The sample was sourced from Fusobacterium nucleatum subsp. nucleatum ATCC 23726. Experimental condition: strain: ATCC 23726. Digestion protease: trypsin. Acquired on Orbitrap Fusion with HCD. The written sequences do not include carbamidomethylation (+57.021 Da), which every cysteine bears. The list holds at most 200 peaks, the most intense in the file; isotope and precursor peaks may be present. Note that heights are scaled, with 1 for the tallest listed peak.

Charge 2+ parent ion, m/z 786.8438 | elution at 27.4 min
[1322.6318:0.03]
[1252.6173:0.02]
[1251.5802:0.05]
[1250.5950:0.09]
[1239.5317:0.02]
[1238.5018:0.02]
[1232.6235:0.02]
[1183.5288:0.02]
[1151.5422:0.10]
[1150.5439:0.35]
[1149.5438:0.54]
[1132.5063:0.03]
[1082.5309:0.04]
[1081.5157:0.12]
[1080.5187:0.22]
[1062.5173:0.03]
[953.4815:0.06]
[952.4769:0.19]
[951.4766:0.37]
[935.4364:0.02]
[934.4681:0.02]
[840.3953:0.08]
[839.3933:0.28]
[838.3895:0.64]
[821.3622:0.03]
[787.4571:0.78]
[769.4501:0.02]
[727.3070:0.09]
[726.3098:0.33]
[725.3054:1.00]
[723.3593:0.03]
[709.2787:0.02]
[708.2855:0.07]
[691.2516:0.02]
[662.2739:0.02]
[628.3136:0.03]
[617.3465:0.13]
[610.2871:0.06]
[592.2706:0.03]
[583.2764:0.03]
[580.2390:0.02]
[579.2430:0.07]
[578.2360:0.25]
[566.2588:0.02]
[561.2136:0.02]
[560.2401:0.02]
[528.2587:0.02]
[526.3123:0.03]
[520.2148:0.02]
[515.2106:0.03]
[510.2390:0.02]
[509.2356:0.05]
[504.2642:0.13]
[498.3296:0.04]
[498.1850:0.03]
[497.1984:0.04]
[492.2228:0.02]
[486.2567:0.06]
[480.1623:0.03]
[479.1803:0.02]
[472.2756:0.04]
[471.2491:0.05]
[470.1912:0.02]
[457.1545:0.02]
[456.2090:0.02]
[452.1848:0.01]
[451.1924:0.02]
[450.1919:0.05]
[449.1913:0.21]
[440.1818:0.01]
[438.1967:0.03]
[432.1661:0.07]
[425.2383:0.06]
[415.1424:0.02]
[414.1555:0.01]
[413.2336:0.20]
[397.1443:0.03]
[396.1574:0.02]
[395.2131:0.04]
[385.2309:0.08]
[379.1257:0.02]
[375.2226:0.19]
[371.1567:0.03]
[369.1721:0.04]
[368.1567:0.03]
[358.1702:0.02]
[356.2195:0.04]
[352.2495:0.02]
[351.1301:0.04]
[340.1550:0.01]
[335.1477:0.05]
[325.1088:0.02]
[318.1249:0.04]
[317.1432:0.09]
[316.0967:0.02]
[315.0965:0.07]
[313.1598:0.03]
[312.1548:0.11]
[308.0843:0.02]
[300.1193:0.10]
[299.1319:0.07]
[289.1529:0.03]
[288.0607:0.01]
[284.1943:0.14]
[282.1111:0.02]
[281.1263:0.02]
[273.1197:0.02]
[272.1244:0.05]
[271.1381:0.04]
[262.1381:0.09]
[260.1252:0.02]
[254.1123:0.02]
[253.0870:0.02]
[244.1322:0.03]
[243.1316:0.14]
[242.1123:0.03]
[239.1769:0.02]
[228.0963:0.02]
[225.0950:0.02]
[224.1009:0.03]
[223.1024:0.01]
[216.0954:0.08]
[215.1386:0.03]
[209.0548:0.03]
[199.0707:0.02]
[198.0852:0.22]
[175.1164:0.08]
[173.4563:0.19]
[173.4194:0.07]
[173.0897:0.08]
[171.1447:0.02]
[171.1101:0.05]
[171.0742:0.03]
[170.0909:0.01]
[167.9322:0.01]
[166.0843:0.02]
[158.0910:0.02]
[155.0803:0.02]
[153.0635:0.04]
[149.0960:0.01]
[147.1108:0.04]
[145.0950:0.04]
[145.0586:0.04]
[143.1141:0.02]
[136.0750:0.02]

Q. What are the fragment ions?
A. {"145.0586": "b2", "158.0910": "y1-NH3", "175.1164": "y1", "318.1249": "y2-NH3", "335.1477": "y2", "356.2195": "internal-ELI", "432.1661": "y3-NH3", "449.1913": "y3", "450.1919": "y3 M+1", "451.1924": "y3 M+2", "561.2136": "y4-NH3", "578.2360": "y4", "579.2430": "y4 M+1", "708.2855": "y5-NH3", "725.3054": "y5", "726.3098": "y5 M+1", "727.3070": "y5 M+2", "821.3622": "y6-NH3", "838.3895": "y6", "839.3933": "y6 M+1", "840.3953": "y6 M+2", "951.4766": "y7", "952.4769": "y7 M+1", "953.4815": "y7 M+2", "1062.5173": "y8-H2O", "1080.5187": "y8", "1081.5157": "y8 M+1"}

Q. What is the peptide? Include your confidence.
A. GSSTCELIFENCR
Confidence in the match: confident